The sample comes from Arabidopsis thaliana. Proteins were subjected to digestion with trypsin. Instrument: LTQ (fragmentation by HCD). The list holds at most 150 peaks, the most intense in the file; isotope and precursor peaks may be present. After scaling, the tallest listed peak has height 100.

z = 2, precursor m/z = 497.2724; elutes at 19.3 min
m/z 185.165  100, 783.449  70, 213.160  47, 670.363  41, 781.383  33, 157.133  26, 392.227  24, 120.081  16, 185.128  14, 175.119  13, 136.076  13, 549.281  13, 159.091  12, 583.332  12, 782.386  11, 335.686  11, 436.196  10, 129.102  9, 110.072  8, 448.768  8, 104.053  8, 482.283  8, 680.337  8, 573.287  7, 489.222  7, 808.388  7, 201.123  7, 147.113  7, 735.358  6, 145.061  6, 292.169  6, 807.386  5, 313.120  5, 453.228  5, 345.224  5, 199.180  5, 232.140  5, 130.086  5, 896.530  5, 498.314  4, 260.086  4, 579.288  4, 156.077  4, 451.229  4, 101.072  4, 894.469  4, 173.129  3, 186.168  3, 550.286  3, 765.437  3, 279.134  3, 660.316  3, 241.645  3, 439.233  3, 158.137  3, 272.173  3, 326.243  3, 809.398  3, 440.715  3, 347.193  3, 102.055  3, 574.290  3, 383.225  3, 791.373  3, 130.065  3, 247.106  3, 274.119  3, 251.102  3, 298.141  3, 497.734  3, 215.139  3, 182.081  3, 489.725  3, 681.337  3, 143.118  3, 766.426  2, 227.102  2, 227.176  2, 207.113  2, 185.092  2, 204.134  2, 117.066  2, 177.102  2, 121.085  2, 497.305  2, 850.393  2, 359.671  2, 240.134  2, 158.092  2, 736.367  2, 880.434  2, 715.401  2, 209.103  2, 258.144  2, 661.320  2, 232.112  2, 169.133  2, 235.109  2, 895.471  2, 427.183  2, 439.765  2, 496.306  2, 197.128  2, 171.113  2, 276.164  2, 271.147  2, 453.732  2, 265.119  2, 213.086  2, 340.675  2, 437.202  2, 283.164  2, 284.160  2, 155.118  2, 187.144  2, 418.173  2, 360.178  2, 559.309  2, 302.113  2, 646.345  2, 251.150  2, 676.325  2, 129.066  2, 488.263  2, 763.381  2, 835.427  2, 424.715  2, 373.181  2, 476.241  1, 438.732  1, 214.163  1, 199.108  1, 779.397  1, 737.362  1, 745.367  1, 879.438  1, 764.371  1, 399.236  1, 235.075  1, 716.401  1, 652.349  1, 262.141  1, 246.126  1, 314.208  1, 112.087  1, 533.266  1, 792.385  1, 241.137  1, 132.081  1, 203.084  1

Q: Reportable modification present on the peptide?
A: Modifications to report: none.

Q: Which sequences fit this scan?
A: VLTTQFER - very high

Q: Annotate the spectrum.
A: 101.07 = imm. Q, 102.06 = imm. E, 112.09 = imm. R-17, 120.08 = imm. F, 121.09 = imm. F M+1, 158.09 = y1-17, 175.12 = y1, 185.17 = a2, 186.17 = a2 M+1, 213.16 = b2, 214.16 = b2 M+1, 314.21 = b3, 340.68 = y5^2, 438.73 = y7-18^2, 451.23 = y3, 488.26 = precursor-18^2, 579.29 = y4, 680.34 = y5, 681.34 = y5 M+1, 781.38 = y6, 782.39 = y6 M+1, 894.47 = y7, 895.47 = y7 M+1
Likely co-fragmented peptide: SGDWIC(cam)TR/2 at m/z 497.72, with 145.06 = b2, 260.09 = b3, 276.16 = y2, 436.20 = y3, 549.28 = y4, 735.36 = y5, 850.39 = y6